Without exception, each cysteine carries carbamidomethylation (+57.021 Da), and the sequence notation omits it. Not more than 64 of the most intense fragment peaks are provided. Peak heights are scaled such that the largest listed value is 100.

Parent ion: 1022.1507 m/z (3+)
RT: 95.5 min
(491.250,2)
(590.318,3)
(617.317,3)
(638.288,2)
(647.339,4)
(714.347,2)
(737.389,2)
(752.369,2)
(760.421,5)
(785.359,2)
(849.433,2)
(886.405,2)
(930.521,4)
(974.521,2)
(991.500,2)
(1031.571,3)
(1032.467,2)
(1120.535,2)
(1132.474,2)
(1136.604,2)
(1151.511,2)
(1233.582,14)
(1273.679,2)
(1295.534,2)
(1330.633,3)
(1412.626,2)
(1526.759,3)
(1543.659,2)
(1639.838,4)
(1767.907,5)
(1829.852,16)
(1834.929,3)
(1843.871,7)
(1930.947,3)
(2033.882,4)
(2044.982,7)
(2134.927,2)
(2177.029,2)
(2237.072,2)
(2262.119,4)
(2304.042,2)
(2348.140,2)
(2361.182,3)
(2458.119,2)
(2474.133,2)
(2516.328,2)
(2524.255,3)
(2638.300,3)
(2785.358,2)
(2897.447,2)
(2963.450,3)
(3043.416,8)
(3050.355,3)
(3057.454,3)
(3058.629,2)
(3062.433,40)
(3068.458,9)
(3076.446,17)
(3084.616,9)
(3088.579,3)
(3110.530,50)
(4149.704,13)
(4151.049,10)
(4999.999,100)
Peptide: TLFEVFSDTEENMFTNQTGIIDQSGLK, probability 90%
Cleavages seen: 10 of 26
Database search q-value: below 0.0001
Neutral mass: 3063.430 Da
Order not fixed by the main ion series: T1-E4, S7-N12, F14-T15, N16-Q17, G19-I20, D22-K27
Peak identities:
* 647.339 = y(6)
* 760.421 = y(7)
* 930.521 = y(9)
* 1031.571 = y(10)
* 1273.679 = y(12)
* 491.250 = b(4)
* 590.318 = b(5)
* 737.389 = b(6)
* 1412.626 = b(12)
* 1543.659 = b(13)
* 2033.882 = b(17)
* 2134.927 = b(18)
* 2458.119 = y(22)-NH3

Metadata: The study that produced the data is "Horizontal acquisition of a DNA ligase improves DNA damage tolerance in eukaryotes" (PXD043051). This sample is of Adineta vaga origin. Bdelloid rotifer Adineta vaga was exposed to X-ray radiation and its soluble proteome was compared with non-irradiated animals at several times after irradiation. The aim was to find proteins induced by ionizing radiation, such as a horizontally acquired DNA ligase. Peptides were generated by digestion with trypsin. The instrument was timsTOF Pro.